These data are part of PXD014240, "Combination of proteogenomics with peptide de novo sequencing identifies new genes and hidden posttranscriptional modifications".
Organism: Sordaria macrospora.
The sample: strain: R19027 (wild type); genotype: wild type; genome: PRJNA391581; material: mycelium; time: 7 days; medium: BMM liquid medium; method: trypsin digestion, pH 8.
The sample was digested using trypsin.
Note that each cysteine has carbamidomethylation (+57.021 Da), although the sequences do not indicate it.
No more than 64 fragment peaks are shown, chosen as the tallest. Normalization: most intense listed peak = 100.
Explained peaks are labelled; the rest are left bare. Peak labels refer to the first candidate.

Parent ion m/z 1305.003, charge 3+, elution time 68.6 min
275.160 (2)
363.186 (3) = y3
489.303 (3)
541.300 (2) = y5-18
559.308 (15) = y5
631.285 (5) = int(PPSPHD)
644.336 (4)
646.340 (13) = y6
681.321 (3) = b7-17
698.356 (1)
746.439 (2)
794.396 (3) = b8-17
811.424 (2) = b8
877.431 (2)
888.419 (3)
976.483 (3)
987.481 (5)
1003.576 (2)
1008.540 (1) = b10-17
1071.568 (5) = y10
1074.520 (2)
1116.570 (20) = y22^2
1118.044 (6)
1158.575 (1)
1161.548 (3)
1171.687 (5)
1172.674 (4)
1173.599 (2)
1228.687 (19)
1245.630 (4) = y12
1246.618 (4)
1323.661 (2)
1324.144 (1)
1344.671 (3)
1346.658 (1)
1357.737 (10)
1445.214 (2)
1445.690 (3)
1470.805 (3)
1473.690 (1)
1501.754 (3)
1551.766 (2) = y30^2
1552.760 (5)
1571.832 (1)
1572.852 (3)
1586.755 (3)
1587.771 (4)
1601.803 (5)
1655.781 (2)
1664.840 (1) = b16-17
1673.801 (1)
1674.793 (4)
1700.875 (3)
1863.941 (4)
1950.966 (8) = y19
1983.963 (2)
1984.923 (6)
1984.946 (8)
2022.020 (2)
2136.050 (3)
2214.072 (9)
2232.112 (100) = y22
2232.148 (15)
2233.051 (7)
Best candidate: LEAGVNNLTLNEAQTLPPSPHDTGVVSSPTNISPVDTK
Confidence in the match: uncertain, 60%